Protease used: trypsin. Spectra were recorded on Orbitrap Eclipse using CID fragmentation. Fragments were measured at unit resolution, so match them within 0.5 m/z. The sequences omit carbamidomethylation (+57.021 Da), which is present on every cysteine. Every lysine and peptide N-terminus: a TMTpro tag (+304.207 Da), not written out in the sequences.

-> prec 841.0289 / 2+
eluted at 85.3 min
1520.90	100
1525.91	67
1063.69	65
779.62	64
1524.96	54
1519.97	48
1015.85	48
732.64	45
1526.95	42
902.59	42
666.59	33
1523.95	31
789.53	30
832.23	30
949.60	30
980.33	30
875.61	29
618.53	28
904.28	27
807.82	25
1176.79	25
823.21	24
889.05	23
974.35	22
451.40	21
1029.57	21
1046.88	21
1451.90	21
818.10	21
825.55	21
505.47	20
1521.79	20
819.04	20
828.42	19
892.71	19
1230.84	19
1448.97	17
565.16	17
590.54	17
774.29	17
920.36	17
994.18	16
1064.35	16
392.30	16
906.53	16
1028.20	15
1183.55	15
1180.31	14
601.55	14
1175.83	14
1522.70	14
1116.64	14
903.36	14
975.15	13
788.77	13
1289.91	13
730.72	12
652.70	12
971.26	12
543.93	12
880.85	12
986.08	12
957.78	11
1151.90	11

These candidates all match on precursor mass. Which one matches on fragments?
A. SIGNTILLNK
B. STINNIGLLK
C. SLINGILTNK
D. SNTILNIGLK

Result: C, SLINGILTNK. Matches among the b and y ions: 9 for A, 4 for B, 18 for C and 5 for D.

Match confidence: firm, 99%
Marked peaks:
392.30	b1
451.40	y1
505.47	b2
590.54	a3
618.53	b3
666.59	y3
732.64	b4
779.62	y4
789.53	b5
832.23	parent-H2O(2+)
875.61	y5-NH3
892.71	y5
902.59	b6
949.60	y6
1015.85	b7
1063.69	y7
1116.64	b8
1176.79	y8
1230.84	b9
1289.91	y9